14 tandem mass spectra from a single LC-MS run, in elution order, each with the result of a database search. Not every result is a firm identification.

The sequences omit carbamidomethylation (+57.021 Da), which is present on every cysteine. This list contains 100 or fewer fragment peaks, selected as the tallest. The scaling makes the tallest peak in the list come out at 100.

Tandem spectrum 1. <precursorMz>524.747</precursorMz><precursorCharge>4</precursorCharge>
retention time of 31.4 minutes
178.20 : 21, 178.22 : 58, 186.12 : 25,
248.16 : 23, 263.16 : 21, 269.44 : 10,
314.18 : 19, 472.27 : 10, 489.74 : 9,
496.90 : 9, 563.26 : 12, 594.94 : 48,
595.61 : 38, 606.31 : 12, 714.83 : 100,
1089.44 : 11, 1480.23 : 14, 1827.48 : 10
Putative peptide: GKQPPCPK(+114.04)CGHETQETK (90%)
Bonds covered: 5 of 16
Protein match: Zinc finger protein 330 (ZNF330, Q9Y3S2)
Neutral mass: 2094.959 Da
Residues the ladder does not order: G1-K2, P4-C6, P7-E12, T13-E15, T16-K17
Ion assignments: 186.12 b2 | 248.16 y2 | 314.18 b3 | 594.94 y14(3+) | 606.31 y5 | 714.83 y11(2+)

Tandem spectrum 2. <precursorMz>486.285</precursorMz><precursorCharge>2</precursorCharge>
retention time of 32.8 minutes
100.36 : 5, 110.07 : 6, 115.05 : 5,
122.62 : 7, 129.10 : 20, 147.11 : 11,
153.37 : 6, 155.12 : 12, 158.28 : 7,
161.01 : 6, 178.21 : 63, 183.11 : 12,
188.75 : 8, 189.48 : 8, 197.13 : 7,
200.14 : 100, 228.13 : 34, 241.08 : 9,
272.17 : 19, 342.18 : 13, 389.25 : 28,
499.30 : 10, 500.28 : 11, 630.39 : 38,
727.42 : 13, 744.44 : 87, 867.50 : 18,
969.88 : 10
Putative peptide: NLNLQK(+114.04)K (98%)
Bonds covered: 4 of 6
Protein match: Dual specificity protein kinase TTK (TTK, P33981)
Neutral mass: 970.555 Da
Residues the ladder does not order: N1-L2, L4-Q5
Ion assignments: 129.10 y1-18 | 147.11 y1 | 200.14 a2 | 228.13 b2 | 342.18 b3 | 389.25 y2 | 499.30 y3-18 | 500.28 y3-17 | 630.39 y4 | 727.42 y5-17 | 744.44 y5

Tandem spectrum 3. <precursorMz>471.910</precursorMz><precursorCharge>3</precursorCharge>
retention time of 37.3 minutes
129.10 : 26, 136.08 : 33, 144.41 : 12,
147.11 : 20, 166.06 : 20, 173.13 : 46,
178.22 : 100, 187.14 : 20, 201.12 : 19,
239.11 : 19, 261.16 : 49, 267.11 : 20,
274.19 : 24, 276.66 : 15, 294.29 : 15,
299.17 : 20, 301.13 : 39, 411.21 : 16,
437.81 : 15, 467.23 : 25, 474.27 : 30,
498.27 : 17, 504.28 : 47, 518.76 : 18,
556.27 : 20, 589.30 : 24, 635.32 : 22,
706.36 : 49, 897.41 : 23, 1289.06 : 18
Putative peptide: VTHELQAMK(+114.04)DK (95%)
Bonds covered: 6 of 10
Protein match: 26S proteasome regulatory subunit 6A (PSMC3, P17980)
Neutral mass: 1412.708 Da
Residues the ladder does not order: V1-T2, H3-E4, L5-Q6, K9-D10
Ion assignments: 129.10 y1-18 | 147.11 y1 | 173.13 a2 | 201.12 b2 | 467.23 b4 | 504.28 y3 | 635.32 y4 | 706.36 y5

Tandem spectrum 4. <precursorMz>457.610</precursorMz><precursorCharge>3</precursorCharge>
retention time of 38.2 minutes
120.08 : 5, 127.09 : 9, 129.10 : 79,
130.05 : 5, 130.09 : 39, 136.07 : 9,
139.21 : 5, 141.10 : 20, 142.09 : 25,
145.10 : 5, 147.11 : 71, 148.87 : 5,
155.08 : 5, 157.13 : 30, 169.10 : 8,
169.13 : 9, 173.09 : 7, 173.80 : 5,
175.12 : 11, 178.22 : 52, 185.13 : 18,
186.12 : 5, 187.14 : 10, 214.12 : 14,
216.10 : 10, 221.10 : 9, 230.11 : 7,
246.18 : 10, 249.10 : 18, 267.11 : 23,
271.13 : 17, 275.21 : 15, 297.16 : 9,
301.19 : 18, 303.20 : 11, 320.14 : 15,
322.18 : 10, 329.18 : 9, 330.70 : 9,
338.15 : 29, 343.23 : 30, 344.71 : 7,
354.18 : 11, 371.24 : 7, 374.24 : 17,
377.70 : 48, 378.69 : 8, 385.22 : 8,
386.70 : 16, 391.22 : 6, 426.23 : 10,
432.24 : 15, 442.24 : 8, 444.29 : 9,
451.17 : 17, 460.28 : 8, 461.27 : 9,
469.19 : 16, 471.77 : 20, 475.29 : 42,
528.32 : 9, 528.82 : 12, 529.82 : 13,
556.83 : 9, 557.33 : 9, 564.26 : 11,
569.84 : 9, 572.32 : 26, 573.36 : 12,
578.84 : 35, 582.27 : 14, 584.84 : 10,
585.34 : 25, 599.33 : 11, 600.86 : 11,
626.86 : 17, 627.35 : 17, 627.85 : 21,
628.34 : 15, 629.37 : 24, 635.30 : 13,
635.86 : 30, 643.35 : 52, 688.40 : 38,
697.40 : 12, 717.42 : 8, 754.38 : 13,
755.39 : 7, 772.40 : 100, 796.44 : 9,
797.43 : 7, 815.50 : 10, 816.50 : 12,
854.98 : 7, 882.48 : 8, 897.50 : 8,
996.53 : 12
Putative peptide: LAQK(+114.04)KPFTPVK (85%); else LAQKK(+114.04)PFTPVK (10%)
Bonds covered: 9 of 10
Protein match: Phenylalanine--tRNA ligase alpha subunit (FARSA, Q9Y285)
Neutral mass: 1369.808 Da
Residues the ladder does not order: P6-F7
Ion assignments (best match): 120.08 imm(F) | 129.10 y1-18 | 130.09 y1-17 | 147.11 y1 | 157.13 a2 | 185.13 b2 | 246.18 y2 | 343.23 y3 | 344.71 y6(2+) | 442.24 int(AQK(+114.04)) | 444.29 y4 | 529.82 y8(2+) | 584.84 y9-18(2+) | 585.34 y9-17(2+) | 629.37 y10(2+) | 688.40 y6 | 816.50 y7

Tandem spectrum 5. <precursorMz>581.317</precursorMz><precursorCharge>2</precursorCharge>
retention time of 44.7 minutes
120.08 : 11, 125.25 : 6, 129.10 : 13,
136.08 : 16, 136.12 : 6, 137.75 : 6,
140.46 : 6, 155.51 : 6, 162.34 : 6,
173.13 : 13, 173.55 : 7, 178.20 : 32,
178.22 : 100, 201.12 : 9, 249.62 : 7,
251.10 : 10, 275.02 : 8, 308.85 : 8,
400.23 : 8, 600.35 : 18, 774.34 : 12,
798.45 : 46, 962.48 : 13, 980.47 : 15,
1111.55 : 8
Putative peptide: YSLPTPK(+114.04)GGK (90%)
Bonds covered: 3 of 9
Protein match: RNA-binding protein NOB1 (NOB1, Q9ULX3)
Neutral mass: 1160.619 Da
Residues the ladder does not order: Y1-S2, P4-T5, P6-K10
Ion assignments: 129.10 y1-18 | 136.08 imm(Y) | 251.10 b2 | 600.35 y5 | 798.45 y7

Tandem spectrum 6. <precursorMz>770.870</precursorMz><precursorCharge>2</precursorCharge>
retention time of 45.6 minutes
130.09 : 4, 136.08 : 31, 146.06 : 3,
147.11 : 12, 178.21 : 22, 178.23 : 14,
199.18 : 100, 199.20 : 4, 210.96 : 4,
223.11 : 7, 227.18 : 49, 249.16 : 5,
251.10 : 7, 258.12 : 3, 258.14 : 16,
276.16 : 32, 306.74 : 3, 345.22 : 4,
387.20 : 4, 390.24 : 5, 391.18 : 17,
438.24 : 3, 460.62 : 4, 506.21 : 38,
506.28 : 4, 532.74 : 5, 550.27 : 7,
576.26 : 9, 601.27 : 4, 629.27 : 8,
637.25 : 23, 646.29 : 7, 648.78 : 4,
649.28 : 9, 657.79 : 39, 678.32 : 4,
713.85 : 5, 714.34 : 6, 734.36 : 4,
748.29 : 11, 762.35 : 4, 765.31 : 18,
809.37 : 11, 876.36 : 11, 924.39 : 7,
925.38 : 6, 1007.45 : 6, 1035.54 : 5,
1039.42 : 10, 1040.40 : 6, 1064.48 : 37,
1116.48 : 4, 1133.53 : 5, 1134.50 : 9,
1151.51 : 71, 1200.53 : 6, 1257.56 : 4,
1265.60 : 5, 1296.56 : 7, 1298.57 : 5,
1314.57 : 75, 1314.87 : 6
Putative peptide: K(+114.04)SFNDDAM(+15.99)LIEK (65%)
Neutral mass: 1539.725 Da
Ion assignments: 130.09 y1-17 | 147.11 y1 | 258.14 y2-18 | 276.16 y2 | 762.35 parent-17(2+) | 1039.42 b8 | 1064.48 y9 | 1134.50 b9-18 | 1265.60 b10 | 1298.57 y11

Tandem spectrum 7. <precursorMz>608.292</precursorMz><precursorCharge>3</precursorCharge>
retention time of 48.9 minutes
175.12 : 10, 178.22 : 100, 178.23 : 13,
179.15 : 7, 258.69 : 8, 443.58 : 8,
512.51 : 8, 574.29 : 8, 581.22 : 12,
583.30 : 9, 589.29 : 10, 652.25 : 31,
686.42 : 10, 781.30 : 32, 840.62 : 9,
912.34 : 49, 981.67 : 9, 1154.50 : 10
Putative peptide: KAVEQLK(+114.04)MEACMDR (60%); else K(+114.04)AVEQLKMEACMDR (30%)
Protein match: Guanine nucleotide-binding protein G(I)/G(S)/G(O) subunit gamma-4 (GNG4, P50150)
Neutral mass: 1821.854 Da
Ion assignments (best match): 175.12 y1 | 581.22 y4 | 652.25 y5 | 781.30 y6 | 912.34 y7

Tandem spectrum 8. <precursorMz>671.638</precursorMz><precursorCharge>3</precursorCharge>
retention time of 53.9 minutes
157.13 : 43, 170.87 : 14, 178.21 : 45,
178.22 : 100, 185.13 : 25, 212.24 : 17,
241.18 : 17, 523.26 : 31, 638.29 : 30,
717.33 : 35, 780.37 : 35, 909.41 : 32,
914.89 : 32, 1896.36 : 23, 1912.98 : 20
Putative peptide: ALDLDSSCK(+114.04)EAADGYQR (90%)
Bonds covered: 5 of 16
Protein match: Stress-induced-phosphoprotein 1 (STIP1, P31948)
Neutral mass: 2011.892 Da
Residues the ladder does not order: A1-L2, D3-K9, G14-R17
Ion assignments: 157.13 a2 | 185.13 b2 | 523.26 y4 | 638.29 y5 | 780.37 y7 | 909.41 y8 | 914.89 y15(2+)

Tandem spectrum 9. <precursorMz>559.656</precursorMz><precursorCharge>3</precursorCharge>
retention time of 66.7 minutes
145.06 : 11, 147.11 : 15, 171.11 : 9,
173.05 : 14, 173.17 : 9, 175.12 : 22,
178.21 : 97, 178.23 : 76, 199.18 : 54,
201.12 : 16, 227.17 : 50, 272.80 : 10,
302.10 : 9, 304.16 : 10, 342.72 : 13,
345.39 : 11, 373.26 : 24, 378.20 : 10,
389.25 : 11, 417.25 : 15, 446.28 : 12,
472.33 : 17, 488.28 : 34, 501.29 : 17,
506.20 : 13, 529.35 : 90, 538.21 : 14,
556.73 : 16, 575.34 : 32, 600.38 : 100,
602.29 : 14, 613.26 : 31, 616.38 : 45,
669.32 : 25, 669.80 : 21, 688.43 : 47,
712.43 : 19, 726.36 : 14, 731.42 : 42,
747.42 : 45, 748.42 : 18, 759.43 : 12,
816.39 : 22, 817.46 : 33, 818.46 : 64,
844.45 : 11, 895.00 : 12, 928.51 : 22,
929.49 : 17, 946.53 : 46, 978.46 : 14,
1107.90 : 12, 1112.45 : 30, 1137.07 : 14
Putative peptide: K(+114.04)LKEVFSMAGVVVR (75%); else KLK(+114.04)EVFSMAGVVVR (25%)
Protein match: Heterogeneous nuclear ribonucleoprotein M (HNRNPM, P52272)
Neutral mass: 1675.946 Da
Ion assignments (best match): 175.12 y1 | 373.26 y3 | 472.33 y4 | 529.35 y5 | 600.38 y6 | 712.43 b5 | 731.42 y7 | 818.46 y8 | 928.51 b7-18 | 929.49 b7-17 | 946.53 b7
Probable second peptide in the scan: GDEELDSLIK, 2+, precursor 559.78. Ions: 147.11 y1 | 173.05 b2 | 302.10 b3 | 575.34 y5 | 688.43 y6 | 817.46 y7

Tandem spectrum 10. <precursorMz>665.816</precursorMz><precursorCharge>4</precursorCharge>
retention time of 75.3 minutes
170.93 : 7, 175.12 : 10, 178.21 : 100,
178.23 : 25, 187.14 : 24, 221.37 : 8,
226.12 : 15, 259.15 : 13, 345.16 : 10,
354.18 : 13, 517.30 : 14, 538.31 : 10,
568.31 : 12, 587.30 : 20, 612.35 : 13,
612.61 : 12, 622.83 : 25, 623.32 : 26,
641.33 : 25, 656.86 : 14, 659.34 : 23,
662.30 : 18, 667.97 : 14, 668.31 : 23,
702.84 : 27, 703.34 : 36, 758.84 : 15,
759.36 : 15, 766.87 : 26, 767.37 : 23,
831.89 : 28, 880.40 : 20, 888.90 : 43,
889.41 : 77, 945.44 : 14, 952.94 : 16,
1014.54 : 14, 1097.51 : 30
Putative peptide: EK(+114.04)SLSPQDEQCAVEEALDWRR (90%)
Bonds covered: 9 of 20
Protein match: E3 ubiquitin-protein ligase RNF213 (RNF213, Q63HN8)
Neutral mass: 2659.235 Da
Residues the ladder does not order: E1-S5, D8-E9, V13-D18, W19-R20
Ion assignments: 175.12 y1 | 259.15 y3(2+) | 354.18 b2-18 | 517.30 y3 | 587.30 y9(2+) | 622.83 y10(2+) | 623.32 y10(2+) M+1 | 641.33 b5-18 | 659.34 b5 | 667.97 y16(3+) | 668.31 y16(3+) M+1 | 702.84 y11(2+) | 703.34 y11(2+) M+1 | 766.87 y12(2+) | 880.40 y14-17(2+) | 888.90 y14(2+) | 889.41 y14(2+) M+1 | 952.94 y15(2+)

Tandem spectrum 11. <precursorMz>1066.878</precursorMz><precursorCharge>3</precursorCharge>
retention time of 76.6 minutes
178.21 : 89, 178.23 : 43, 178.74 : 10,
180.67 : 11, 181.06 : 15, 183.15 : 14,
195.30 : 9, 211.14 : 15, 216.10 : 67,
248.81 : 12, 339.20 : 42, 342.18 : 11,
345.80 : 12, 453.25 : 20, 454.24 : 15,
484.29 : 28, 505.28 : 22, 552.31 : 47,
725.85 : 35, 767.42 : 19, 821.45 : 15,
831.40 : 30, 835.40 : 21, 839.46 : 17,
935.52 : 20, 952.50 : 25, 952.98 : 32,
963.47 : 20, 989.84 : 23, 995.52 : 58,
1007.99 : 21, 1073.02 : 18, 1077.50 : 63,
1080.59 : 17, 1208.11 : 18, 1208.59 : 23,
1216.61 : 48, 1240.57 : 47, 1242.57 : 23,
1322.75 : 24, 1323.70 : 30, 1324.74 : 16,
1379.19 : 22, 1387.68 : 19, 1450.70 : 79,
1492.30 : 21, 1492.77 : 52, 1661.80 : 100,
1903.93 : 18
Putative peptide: SQPLQNVSTVLQK(+114.04)PNPLYNQNTDMVQK (90%)
Bonds covered: 11 of 26
Protein match: Isoform 2 of Clathrin interactor 1 (CLINT1, Q14677-2)
Neutral mass: 3197.612 Da
Residues the ladder does not order: S1-Q2, P3-V7, S8-V10, L11-Q12, P14-N15, P16-L17, N21-D23, M24-K27
Ion assignments: 183.15 int(PL-28) | 211.14 int(PL) | 216.10 b2 | 339.20 int(QPL) | 342.18 int(QNV) | 453.25 int(PLQN) | 454.24 int(K(+114.04)PN) | 484.29 int(LQK(+114.04)) | 505.28 y4 | 552.31 int(PLQNV) | 725.85 y12(2+) | 767.42 b7 | 831.40 y14(2+) | 835.40 y7 | 963.47 y8 | 1007.99 y16-17(2+) | 1073.02 y17(2+) | 1077.50 y9 | 1208.11 y20-17(2+) | 1216.61 y20(2+) | 1240.57 y10 | 1450.70 y12 | 1661.80 y14 | 1903.93 y15

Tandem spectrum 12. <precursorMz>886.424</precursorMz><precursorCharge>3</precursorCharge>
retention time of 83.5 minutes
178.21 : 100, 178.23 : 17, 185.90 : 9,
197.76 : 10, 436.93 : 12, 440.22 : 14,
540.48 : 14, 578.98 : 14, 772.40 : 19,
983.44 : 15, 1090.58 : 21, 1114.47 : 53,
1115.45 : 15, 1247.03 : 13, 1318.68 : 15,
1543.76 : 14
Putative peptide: (+42.01)-MERPQPDSMPQDLSEALK(+114.04)EATK (55%)
Neutral mass: 2656.250 Da
Ion assignments: 772.40 y13(2+) | 983.44 b8 | 1090.58 y9 | 1114.47 b9 | 1318.68 y11

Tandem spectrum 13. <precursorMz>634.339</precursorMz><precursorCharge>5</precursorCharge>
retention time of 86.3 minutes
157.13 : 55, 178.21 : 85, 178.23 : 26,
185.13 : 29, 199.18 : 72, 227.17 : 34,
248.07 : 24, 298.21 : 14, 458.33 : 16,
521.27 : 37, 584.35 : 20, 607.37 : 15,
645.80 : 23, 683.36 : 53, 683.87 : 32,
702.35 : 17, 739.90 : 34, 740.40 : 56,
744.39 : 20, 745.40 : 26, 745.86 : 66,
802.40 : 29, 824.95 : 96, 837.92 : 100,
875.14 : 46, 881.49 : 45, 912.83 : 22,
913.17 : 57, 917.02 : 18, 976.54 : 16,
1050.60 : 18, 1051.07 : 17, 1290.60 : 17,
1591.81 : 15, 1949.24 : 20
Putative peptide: ALSCLGPTHMGPLALGILK(+114.04)LEHCPQALR (90%)
Bonds covered: 11 of 27
Protein match: Integrator complex assembly factor BRAT1 (BRAT1, Q6PJG6)
Neutral mass: 3166.659 Da
Residues the ladder does not order: A1-L2, S3-C4, G6-M10, G11-L13, G16-I17, K19-H22, P24-R28
Ion assignments: 157.13 a2 | 185.13 b2 | 298.21 int(LAL) | 584.35 y5 | 683.36 y10(2+) | 739.90 y11(2+) | 740.40 y11(2+) M+1 | 744.39 y6 | 824.95 y13(2+) | 875.14 y23(3+) | 881.49 y14(2+) | 912.83 y24(3+) | 913.17 y24(3+) M+1 | 917.02 y15(2+) | 1050.60 y18(2+)

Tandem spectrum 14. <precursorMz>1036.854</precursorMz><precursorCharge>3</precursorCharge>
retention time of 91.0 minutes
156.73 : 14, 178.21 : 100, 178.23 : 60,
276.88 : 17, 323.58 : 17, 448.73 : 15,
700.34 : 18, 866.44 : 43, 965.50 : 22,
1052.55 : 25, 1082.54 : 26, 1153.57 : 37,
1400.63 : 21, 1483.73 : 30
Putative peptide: ADQELLLYSHDNIICGITSVAFSK(+114.04)SGR (60%)
Neutral mass: 3107.540 Da
Ion assignments: 700.34 b12(2+) | 866.44 y7 | 965.50 y8 | 1052.55 y9 | 1153.57 y10 | 1483.73 y13

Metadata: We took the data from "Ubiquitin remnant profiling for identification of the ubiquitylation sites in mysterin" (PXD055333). Sampled organism(s): Homo sapiens. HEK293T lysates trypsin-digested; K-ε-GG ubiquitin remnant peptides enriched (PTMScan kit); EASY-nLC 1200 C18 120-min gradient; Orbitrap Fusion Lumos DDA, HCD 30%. enzyme=trypsin. For these measurements the instrument was Orbitrap Fusion Lumos and fragmentation was done by HCD.